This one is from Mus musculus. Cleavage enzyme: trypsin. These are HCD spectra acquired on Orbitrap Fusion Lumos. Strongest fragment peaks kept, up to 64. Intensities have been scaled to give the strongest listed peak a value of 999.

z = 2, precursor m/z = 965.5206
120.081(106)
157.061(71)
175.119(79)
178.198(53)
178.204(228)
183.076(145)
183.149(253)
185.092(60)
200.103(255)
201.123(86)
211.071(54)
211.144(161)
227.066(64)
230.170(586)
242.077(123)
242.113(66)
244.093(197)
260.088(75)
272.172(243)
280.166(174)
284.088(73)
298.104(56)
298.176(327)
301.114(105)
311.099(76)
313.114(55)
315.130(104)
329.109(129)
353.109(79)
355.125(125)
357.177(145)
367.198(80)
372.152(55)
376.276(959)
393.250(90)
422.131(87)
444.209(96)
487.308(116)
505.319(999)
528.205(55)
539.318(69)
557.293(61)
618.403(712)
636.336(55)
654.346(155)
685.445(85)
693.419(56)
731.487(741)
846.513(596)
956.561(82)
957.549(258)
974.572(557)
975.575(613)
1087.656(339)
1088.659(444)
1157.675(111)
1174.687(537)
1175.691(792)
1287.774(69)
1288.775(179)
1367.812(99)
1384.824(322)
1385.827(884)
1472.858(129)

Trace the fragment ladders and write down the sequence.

The precursor appears at m/z 965.5206 with charge 2+; its neutral mass is 1929.027 Da.

In the y series, reading runs from the C-terminus and begins at water plus a proton (19.018):
y1 376.276: +357.258 = K(+229.16)
y2 505.319: +129.043 = E
y3 618.403: +113.084 = L/I
y4 731.487: +113.084 = L/I
y5 846.513: +115.026 = D
y6 974.572: +128.059 = Q
y7 1087.656: +113.084 = L/I
y8 1174.687: +87.031 = S
y9 1287.774: +113.087 = L/I
y10 1384.824: +97.050 = P
From the final y ion to the full peptide (MH+): 545.21 = a gap (residues unknown)

From a start of one proton (1.007), the b ions read from the N-terminal end:
b2 200.103: +199.096 = possibly A + Q (order not shown)
b3 315.130: +115.027 = D
b4 372.152: +57.022 = G

The complement of y 1384.824 lies 174.07 from b 372.152: a mass that would fit S + S

These singly charged ions give only part of the sequence: {199.096}DG{174.07}PLSLQDLLEK[TMT6plex]. I and L are not distinguished.

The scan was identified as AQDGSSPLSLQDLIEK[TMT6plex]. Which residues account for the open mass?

AQ accounts for the 199.096 gap (calc. 199.096).
SS accounts for the 174.07 gap (calc. 174.064).
The peptide's calculated mass is 1929.026 Da.

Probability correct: 0.99
Peak labels: 183.08 (b2-NH3); 183.15 (int. PL-CO); 185.09 (int. SP); 200.10 (b2); 201.12 (int. LS); 211.14 (int. PL); 230.17 (tag ion); 242.08 (int. DGS-H2O); 244.09 (int. QD); 260.09 (int. DGS); 280.17 (int. SPL-H2O); 298.10 (b3-NH3); 298.18 (int. SPL); 301.11 (int. QDG); 315.13 (b3); 355.13 (b4-NH3); 357.18 (int. LQD); 372.15 (b4); 376.28 (y1); 444.21 (int. SLQD); 487.31 (y2-H2O); 505.32 (y2); 528.21 (b6-H2O); 539.32 (int. PLSLQ); 618.40 (y3); 654.35 (int. PLSLQD); 731.49 (y4); 846.51 (y5); 956.56 (y6-H2O); 957.55 (y6-NH3); 974.57 (y6); 975.58 (y6 iso1); 1087.66 (y7); 1088.66 (y7 iso1); 1174.69 (y8); 1287.77 (y9); 1384.82 (y10)